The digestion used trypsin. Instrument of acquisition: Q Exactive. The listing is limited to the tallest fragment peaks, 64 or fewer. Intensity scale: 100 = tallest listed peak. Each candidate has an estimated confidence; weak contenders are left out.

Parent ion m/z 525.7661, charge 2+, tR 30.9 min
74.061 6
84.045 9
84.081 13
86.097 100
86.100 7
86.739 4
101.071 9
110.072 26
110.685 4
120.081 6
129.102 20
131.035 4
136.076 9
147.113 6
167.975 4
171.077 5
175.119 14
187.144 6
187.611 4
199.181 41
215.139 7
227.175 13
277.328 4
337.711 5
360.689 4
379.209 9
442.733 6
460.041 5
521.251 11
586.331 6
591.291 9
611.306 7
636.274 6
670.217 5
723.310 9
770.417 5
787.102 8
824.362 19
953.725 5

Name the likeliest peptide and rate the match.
{"LLTSDSQMR": "confident, 99%"}

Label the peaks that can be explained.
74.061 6 immonium T
84.045 9 immonium Q-NH3
84.081 13 ?
86.097 100 immonium L/I
86.100 7 ?
86.739 4 ?
101.071 9 immonium Q
110.072 26 ?
110.685 4 ?
120.081 6 ?
129.102 20 ?
131.035 4 ?
136.076 9 ?
147.113 6 ?
167.975 4 ?
171.077 5 ?
175.119 14 y1
187.144 6 int LT-CO
187.611 4 ?
199.181 41 a2
215.139 7 int LT
227.175 13 b2
277.328 4 ?
337.711 5 ?
360.689 4 ?
379.209 9 ?
442.733 6 ?
460.041 5 ?
521.251 11 y4
586.331 6 ?
591.291 9 ?
611.306 7 ?
636.274 6 y5
670.217 5 ?
723.310 9 y6
770.417 5 ?
787.102 8 ?
824.362 19 y7
953.725 5 ?

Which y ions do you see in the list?
y1, y4, y5, y6 and y7.

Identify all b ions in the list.
b2.

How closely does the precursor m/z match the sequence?
m/z calculated: 525.7660. Resulting error: +0.1 ppm.